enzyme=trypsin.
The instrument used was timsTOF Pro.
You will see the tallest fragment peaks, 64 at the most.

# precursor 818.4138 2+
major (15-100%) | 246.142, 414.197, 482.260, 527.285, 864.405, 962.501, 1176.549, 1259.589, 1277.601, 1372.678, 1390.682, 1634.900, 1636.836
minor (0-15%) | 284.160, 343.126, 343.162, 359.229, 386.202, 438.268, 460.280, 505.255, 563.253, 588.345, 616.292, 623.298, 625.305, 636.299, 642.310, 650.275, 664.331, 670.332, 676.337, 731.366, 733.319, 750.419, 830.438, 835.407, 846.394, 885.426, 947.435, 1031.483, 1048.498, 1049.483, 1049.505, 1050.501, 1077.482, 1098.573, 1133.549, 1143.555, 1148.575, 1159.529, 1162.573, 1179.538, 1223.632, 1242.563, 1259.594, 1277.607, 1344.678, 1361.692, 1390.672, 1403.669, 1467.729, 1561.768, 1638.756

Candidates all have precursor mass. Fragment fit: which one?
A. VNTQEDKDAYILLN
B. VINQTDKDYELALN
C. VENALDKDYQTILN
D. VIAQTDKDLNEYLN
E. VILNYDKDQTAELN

C - VENALDKDYQTILN. Tally of matched b and y ions: 4 for A, 2 for B, 13 for C, 3 for D and 2 for E.

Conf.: almost certain, 99%
Matched peaks: 246.142 (y2) | 359.229 (y3) | 460.280 (y4) | 588.345 (y5) | 343.162 (b3) | 414.197 (b4) | 527.285 (b5) | 642.310 (b6) | 885.426 (b8) | 1048.498 (b9) | 1176.549 (b10) | 1277.601 (b11) | 1390.682 (b12) | 1031.483 (b9-NH3) | 1159.529 (b10-NH3) | 1259.589 (b11-H2O) | 1372.678 (b12-H2O) | 386.202 (a4)